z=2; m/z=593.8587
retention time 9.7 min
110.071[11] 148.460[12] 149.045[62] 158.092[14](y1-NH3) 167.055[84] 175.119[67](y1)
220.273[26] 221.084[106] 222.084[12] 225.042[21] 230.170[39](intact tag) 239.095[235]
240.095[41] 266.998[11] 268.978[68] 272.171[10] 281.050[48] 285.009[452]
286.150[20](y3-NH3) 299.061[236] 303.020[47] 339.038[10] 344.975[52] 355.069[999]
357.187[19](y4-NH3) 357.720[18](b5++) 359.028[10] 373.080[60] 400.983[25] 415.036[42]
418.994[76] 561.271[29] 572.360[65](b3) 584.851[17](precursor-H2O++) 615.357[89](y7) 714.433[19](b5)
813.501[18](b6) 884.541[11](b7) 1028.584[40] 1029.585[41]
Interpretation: [+229.1629]-KVDAAVAGAR
Match confidence: 0.60
Not ruled out: K[+229.1629]VDAAVAGAR (confidence 0.20)
Precursor neutral mass: 1185.703 Da

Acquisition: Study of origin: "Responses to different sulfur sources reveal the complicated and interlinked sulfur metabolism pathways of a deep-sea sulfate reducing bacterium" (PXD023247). The sample material stems from Oceanidesulfovibrio marinus. Experimental condition: run type: fraction series; strain: CS1; material: cells. Protein cleavage by trypsin. The fragmentation method was HCD, and the measurements were made on Q Exactive Plus.